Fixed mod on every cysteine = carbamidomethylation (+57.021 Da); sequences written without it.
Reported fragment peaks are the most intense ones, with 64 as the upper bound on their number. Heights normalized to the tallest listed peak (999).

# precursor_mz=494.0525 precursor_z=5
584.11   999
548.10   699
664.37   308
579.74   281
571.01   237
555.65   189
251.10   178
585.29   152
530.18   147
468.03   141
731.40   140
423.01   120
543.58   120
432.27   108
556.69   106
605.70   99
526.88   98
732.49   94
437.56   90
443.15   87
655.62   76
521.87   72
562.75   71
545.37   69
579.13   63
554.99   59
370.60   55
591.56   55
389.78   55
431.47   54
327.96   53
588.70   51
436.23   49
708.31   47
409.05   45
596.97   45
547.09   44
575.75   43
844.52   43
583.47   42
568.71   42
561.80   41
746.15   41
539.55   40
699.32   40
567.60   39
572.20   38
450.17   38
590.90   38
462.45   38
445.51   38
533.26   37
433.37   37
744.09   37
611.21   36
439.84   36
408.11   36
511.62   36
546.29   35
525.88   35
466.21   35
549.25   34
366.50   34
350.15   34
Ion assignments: 251.10 a2, 350.15 b3, 423.01 y6^2+, 432.27 y3, 433.37 y3 13C, 443.15 y11^3+, 526.88 y8^2+, 545.37 y4, 555.65 y9^2+, 571.01 b9^2+, 584.11 y10^2+, 731.40 y5, 844.52 y6
Best match: DYAKRLTEYCGGAHIWLKRE
Certainty: 0.99
Close rivals: -
Modified residues: only the fixed ones
Chemical formula: C110H168N32O31S
Error: -0.5 ppm
Intensity explained: 37%
Backbone bonds with an ion: 9 of 19
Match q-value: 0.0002
Protein match: Tryptophan synthase (trp2, O13831)
Position in protein: 353-372
Precursor neutral mass: 2465.226 Da
Order taken from the database: D1-A3, K4-Y9, A13-H14, K18-E20

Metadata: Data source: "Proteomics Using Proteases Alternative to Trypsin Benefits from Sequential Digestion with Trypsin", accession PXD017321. The sample derives from Schizosaccharomyces pombe OY26. Experimental condition: strain: oy26; material: whole cell lysate; extract: in-gel digest with AspN. Proteolysis was carried out with Asp-N. The measurements used LTQ Orbitrap Elite as the mass spectrometer and CID for fragmentation. Fragment m/z values are accurate only to about 0.5.